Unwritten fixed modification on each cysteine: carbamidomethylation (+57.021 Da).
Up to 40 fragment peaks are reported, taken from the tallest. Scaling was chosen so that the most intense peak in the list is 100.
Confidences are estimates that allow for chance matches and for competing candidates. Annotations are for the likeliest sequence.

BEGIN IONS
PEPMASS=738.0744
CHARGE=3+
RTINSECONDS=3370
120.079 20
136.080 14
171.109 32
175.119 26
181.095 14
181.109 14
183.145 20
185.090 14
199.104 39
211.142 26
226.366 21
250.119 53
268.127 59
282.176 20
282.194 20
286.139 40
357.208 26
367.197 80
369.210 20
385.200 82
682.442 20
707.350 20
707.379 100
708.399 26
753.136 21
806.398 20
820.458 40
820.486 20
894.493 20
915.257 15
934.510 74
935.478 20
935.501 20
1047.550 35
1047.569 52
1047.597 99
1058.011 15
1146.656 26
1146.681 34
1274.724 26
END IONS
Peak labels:
* 175.119 = y1
* 707.379 = y6
* 820.458 = y7
* 934.510 = y8
* 1047.597 = y9
* 1146.656 = y10
* 1274.724 = y11
* 199.104 = b2
* 286.139 = b3
* 385.200 = b4
* 181.095 = b2-H2O
* 268.127 = b3-H2O
* 367.197 = b4-H2O
* 171.109 = a2
* 357.208 = a4
* 183.145 = internal PI-CO
* 211.142 = internal PI
* 282.176 = internal PIA
* 369.210 = internal PIAS
* 935.501 = y8+i
Putative peptide: (+26)-ATSVPIASGQQVLNIGNYVVR
Chance of being right: 0.90
Competing matches: none
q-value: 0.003
Observed mass: 2211.201 Da
Stretches of unproven order: A1-T2, P5-Q10, G16-V20

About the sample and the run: Source organism: Vitis vinifera. Enzyme: trypsin. The data come from TripleTOF 6600.